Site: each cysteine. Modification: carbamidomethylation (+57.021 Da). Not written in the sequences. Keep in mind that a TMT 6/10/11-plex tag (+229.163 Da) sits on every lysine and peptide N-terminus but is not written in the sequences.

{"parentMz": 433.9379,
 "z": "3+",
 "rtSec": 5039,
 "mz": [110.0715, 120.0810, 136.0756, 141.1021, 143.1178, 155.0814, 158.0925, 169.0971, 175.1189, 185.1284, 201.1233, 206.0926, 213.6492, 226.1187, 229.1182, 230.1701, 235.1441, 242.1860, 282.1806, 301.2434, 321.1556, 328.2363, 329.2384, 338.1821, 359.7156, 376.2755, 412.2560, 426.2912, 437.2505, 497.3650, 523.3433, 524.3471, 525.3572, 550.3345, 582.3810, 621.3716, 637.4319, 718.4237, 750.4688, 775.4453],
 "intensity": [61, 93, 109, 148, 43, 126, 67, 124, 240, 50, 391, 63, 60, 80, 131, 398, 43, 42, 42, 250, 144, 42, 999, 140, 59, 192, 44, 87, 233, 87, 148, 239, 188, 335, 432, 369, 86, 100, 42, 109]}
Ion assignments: y1 +R (175.1189) | y2 +Y (338.1821) | y3 +V (437.2505) | y4 +L (550.3345) | y5 +A (621.3716) | y6 +P (718.4237) | y6(2+) (359.7156) | y7 +G (775.4453) | b1 +V (329.2384) | b2 +P (426.2912) | b3 +V (525.3572) | b4 +G (582.3810) | b6 +PA (750.4688) | y1-NH3 (158.0925) | y2-NH3 (321.1556) | a1 (301.2434) | a3 (497.3650) | int. PA-CO (141.1021) | int. GP (155.0814) | int. PA (169.0971) | int. AL (185.1284) | int. GPA (226.1187) | int. PAL (282.1806) | Y immonium (136.0756) | cleaved tag (230.1701)
Candidate peptides:
#1 VPVGPALVYR, probability 0.99
PTMs: only the fixed ones; Theoretical neutral mass: 1298.7913 Da; Matched intensity: 75%; Bonds covered: 9 of 9; Organism: Canis lupus; Peptide ends: one end was not made by the enzyme

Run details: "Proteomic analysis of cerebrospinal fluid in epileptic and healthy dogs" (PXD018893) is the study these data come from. The sample material stems from Canis lupus familiaris. Proteins were subjected to digestion with trypsin. These spectra were measured on Q Exactive Plus.